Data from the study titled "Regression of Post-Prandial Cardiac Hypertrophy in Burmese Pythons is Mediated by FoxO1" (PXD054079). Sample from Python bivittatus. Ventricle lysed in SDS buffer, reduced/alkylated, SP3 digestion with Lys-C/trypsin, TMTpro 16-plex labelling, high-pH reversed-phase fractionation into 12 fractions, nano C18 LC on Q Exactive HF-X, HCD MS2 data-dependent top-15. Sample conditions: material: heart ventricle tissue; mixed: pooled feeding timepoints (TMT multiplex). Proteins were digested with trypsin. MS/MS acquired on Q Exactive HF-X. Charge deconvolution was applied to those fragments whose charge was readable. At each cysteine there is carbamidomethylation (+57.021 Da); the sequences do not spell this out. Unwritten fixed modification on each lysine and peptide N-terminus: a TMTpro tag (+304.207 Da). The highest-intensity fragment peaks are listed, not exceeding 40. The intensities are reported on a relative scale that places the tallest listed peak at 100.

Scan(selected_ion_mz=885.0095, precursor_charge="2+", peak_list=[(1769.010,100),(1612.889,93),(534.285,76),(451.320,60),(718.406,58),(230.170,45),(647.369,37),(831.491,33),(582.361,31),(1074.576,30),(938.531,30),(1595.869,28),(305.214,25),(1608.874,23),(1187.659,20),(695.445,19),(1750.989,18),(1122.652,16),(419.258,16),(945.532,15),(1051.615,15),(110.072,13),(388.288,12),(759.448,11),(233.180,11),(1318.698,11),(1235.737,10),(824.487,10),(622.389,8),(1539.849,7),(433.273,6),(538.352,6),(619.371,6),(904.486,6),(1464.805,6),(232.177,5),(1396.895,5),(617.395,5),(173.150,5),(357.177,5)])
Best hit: GGVEAIDQLMK [confident]
Modifications: only the fixed ones | Elemental formula: C65[13C]14H135N15[15N]4O23S | Calculated monoisotopic mass: 1768.0050 Da | Precursor error: -0.3 ppm | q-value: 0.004 | From protein: Programmed cell death 6-interacting protein (PDCD6IP, A0A9F5ID16) | Protein positions: 432-442 | Species: Python bivittatus | Measured neutral mass: 1768.004 Da
Annotation: 305.214 is intact tag; 357.177 is internal IDQ; 419.258 is b2; 451.320 is y1; 582.361 is y2; 619.371 is a4; 647.369 is b4; 695.445 is y3; 718.406 is b5; 831.491 is b6; 938.531 is y5; 1051.615 is y6; 1074.576 is b8; 1122.652 is y7; 1187.659 is b9; 1318.698 is b10; 1769.010 is p